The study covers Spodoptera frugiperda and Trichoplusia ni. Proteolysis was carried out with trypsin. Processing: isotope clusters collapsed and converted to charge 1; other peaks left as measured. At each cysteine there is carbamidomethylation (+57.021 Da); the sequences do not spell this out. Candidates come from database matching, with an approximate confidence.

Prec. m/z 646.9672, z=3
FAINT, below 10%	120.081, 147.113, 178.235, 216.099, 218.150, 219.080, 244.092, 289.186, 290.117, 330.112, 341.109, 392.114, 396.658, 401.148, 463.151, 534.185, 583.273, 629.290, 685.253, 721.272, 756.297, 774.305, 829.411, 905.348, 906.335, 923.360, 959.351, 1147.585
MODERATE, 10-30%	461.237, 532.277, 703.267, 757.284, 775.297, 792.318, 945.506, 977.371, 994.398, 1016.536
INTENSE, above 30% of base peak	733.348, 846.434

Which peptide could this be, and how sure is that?
EDNFNTAMAVLSNAGDAAK
Estimated probability: 0.99

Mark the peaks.
120.081 (Imm-F); 147.113 (y1); 216.099 (int. NT); 218.150 (y2); 244.092 (int. AGD); 289.186 (y3); 341.109 (b3-18); 461.237 (y5); 532.277 (y6); 629.290 (y7-17); 703.267 (b6-18); 721.272 (b6); 733.348 (y8); 774.305 (b7-18); 775.297 (b7-17); 792.318 (b7); 829.411 (y9-17); 846.434 (y9); 905.348 (b8-18); 906.335 (b8-17); 923.360 (b8); 945.506 (y10); 977.371 (b9-17); 994.398 (b9); 1016.536 (y11); 1147.585 (y12)

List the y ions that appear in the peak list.
y1, y2, y3, y5, y6, y8, y9, y10, y11 and y12.

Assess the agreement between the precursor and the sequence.
m/z calculated: 646.9669. Resulting error: +0.4 ppm.